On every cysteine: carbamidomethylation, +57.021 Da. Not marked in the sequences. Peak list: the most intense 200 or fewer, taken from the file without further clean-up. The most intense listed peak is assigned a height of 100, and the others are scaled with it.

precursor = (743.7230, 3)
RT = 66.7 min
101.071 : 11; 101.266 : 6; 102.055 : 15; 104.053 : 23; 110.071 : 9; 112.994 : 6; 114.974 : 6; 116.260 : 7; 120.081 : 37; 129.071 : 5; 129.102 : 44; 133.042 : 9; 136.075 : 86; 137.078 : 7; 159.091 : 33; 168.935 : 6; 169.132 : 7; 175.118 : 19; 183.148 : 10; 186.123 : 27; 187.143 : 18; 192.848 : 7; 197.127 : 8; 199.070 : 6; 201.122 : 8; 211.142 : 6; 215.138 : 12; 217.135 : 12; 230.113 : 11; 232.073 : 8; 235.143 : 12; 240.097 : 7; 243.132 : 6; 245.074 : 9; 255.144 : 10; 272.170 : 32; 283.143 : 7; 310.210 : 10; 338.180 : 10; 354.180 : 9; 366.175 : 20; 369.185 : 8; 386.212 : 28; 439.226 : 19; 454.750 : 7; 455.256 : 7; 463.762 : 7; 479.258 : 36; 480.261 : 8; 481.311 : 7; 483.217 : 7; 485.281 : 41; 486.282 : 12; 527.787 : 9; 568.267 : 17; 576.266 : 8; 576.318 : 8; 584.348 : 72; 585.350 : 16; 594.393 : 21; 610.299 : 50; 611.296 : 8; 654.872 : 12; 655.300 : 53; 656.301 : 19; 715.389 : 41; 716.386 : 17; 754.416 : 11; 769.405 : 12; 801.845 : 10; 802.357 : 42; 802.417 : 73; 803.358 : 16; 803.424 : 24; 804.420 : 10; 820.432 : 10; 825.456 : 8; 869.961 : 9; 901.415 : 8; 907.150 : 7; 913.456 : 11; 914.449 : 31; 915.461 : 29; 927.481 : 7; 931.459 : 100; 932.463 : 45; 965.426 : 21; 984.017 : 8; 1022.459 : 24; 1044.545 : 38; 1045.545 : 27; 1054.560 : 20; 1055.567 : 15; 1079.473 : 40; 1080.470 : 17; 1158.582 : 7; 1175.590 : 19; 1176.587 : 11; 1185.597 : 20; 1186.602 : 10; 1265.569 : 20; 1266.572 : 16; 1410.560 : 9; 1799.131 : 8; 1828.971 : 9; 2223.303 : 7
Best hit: VGKPVICATQMLESMVVNPR
Estimated probability: 99%
Mods: only the fixed ones
Theoretical neutral mass: 2228.1480 Da
Mass error: -0.3 ppm
Bond coverage: 15 of 19
Precursor neutral mass: 2228.147 Da
Order taken from the database: V1-V5
Annotated peaks:
- y_8, 931.459
- y_7, 802.417
- y_5, 584.348
- y_8 M+1, 932.463
- a_2, 129.102
- y_4, 485.281
- y_6, 715.389
- y_9, 1044.545
- y_2, 272.170
- y_3, 386.212
- int. GK, 186.123
- y_9 M+1, 1045.545
- y_7 M+1, 803.424
- immonium M, 104.053
- b_6, 594.393
- b_10, 1054.560
- b_11, 1185.597
- y_10, 1175.590
- y_1, 175.118
- y_6 M+1, 716.386
- y_5 M+1, 585.350
- b_10 M+1, 1055.567
- immonium E, 102.055
- int. LE-CO, 215.138
- y_4 M+1, 486.282
- int. TQ, 230.113
- y_8-H2O, 913.456
- immonium Q, 101.071
- b_7, 754.416
- y_10 M+1, 1176.587
- b_11 M+1, 1186.602
- y_2-NH3, 255.144
- int. PVI, 310.210
- b_10^2+, 527.787
- immonium C(cam), 133.042
- int. CA, 232.073
- int. PV, 197.127
- y_3-NH3, 369.185
- b_8, 825.456
- b_9-H2O^2+ M+1, 455.256
- b_9^2+, 463.762
- b_5, 481.311
- b_9-H2O^2+, 454.750
- int. PV-CO, 169.132
- int. LE, 243.132

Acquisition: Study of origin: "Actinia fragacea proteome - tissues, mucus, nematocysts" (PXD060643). The biological material was derived from Actinia fragacea. Sample conditions: extract: SDT buffer protein extract, trypsin digest. Digestion: trypsin. Source instrument: Q Exactive HF.